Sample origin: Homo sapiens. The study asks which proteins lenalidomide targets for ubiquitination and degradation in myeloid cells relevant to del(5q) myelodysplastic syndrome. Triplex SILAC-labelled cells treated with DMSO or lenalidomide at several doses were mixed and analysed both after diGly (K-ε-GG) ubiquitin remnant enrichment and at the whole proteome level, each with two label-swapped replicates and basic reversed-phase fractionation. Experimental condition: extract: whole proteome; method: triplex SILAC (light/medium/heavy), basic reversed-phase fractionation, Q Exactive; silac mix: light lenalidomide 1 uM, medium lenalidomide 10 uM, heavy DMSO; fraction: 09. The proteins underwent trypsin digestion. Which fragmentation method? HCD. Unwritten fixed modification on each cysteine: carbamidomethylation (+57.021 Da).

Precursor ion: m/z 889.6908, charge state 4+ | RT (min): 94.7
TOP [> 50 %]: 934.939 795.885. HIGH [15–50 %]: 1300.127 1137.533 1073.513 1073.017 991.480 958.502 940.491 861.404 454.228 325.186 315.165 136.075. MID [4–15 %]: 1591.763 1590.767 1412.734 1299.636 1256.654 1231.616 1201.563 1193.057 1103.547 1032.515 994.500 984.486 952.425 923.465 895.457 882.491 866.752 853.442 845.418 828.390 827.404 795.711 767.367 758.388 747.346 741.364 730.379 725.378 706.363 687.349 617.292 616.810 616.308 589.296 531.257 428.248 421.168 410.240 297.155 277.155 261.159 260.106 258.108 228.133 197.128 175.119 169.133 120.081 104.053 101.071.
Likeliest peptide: LNSIMQASLPVQEYLFMPFDQAHKQYETAR - 99%
Formula: C160H243N41O47S2
Error: +0.4 ppm
Matched intensity: 86%
Backbone bonds with an ion: 20 of 29
Residues the ladder does not order: L1-N2, M5-Q6, P10-V11, P18-D20, Q25-A29
Interpreted peaks: {"101.071": "Q immonium", "104.053": "M immonium", "120.081": "F immonium", "136.075": "Y immonium", "169.133": "int. PV-CO", "175.119": "y1", "197.128": "int. PV", "228.133": "b2", "258.108": "int. QE", "260.106": "int. MQ", "261.159": "int. LF", "277.155": "int. YL", "297.155": "b3-H2O", "315.165": "b3", "325.186": "int. PVQ", "410.240": "b4-H2O", "421.168": "int. QEY", "428.248": "b4", "454.228": "int. PVQE", "616.308": "y10 2+", "616.810": "y10 2+ isotope", "617.292": "int. PVQEY", "687.349": "b6", "730.379": "int. PVQEYL", "741.364": "b7-NH3", "758.388": "b7", "767.367": "y6", "795.885": "y13 2+", "827.404": "b8-H2O", "828.390": "b8-NH3", "845.418": "b8", "861.404": "y14 2+", "866.752": "y21 3+", "895.457": "y7", "934.939": "y15 2+", "940.491": "b9-H2O", "958.502": "b9", "991.480": "y16 2+", "1032.515": "y8", "1073.017": "y17 2+", "1073.513": "y17 2+ isotope", "1103.547": "y9", "1137.533": "y18 2+", "1193.057": "y19-NH3 2+", "1201.563": "y19 2+", "1231.616": "y10", "1590.767": "y13", "1591.763": "y13 isotope"}